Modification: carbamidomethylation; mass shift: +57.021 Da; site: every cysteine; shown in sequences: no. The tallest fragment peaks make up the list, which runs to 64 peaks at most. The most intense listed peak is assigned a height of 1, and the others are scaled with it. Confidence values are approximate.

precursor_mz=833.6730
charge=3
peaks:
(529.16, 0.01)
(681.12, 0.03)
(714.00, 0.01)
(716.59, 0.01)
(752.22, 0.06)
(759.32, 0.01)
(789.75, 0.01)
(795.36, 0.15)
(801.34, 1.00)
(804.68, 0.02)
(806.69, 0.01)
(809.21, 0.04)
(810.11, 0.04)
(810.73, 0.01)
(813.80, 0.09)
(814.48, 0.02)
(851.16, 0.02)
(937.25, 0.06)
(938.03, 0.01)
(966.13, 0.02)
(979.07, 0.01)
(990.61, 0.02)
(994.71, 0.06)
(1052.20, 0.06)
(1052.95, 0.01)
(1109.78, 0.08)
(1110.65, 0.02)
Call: S[+79.9663]GGDDDGDVVAASASAHHEHIKDE [probable, 90%]
Mass error: -0.5 ppm
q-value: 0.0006
Source protein: Universal stress protein PHOS32 (PHOS32, Q8VYN9)
Position in protein: 219-242
Taxon: Arabidopsis thaliana
Measured neutral mass: 2497.997 Da
Interpreted peaks: 681.12 = y(12)++, 801.34 = parent-H3PO4+++, 937.25 = y(18)++, 994.71 = y(19)++, 1052.20 = y(20)++

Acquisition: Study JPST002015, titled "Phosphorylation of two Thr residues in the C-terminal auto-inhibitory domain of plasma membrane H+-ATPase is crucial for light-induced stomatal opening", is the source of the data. The sample originates from Arabidopsis thaliana. Sample conditions: material: guard cell protoplasts; extract: phosphopeptides (HAMMOC enrichment). Proteolysis: trypsin. Mass spectrometer: LTQ Orbitrap. Fragments were measured at unit resolution, so match them within 0.5 m/z.